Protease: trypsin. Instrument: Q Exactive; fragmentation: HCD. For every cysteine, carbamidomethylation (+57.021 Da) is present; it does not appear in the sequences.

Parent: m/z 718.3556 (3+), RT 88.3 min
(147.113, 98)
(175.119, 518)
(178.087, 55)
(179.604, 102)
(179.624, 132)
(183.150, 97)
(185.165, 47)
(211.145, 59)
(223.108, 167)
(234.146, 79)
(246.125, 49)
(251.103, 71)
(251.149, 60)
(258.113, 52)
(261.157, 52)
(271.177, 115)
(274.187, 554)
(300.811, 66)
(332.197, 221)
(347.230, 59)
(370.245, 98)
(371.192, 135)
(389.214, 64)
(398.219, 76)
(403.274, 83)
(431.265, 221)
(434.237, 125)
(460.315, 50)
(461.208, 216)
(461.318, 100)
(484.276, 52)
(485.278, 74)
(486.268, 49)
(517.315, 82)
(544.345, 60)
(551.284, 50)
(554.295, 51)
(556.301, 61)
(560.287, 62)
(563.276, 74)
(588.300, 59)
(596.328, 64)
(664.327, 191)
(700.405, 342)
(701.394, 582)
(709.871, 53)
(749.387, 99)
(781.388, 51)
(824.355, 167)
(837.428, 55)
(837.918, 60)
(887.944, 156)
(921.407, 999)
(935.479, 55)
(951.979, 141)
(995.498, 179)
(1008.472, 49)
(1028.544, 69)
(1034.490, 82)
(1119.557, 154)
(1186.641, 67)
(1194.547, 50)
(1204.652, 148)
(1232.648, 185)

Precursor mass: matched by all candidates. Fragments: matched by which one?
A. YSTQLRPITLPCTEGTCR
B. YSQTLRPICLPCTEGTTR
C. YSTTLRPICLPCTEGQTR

Candidate B.

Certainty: high, 99%
What each peak is:
y1: 175.12
int(PI-CO): 183.15
int(PI): 211.15
a2: 223.11
b2: 251.10
y4: 434.24
y8^2: 461.21
b9-H2O^2: 551.28
b9^2: 560.29
y5: 563.28
y6: 664.33
b6: 749.39
y7: 824.36
y14^2: 837.43
y15^2: 887.94
y8: 921.41
y16^2: 951.98
y17^2: 995.50
y9: 1034.49
b9: 1119.56
a10: 1204.65
b10: 1232.65